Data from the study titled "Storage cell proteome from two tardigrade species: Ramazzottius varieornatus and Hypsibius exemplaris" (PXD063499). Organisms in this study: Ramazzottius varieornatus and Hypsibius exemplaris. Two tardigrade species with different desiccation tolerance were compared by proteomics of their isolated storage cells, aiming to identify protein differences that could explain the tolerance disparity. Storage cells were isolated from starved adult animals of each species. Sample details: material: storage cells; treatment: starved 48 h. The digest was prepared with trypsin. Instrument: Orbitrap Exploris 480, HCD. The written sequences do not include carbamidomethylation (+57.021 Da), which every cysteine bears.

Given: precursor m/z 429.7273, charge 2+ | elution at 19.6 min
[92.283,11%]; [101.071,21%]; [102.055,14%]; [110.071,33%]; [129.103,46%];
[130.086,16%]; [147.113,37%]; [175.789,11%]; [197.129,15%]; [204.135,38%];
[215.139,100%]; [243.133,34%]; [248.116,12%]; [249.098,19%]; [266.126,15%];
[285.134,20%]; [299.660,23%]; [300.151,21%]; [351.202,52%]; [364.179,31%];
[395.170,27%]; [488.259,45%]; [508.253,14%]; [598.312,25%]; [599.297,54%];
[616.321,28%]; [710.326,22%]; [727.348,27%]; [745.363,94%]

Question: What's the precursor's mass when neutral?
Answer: Computed: 857.440 Da. Method: (m/z − 1.00728) × 2.

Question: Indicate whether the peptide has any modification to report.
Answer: Nope.

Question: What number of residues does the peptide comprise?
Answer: The peptide is 7 residues long.

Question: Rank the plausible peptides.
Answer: LEQHFGK
Est. probability: 99%
Other candidates: -

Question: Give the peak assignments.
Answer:
101.071,imm(Q)
102.055,imm(E)
110.071,imm(H)
129.103,y1-18
130.086,y1-17
147.113,y1
204.135,y2
215.139,a2
243.133,b2
266.126,int(QH)
285.134,int(HF)
300.151,y5-17(2+)
351.202,y3
364.179,y6-18(2+)
395.170,int(EQH)
488.259,y4
508.253,b4
599.297,y5-17
616.321,y5
727.348,y6-18
745.363,y6

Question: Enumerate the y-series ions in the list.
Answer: y1, y2, y3, y4, y5 and y6.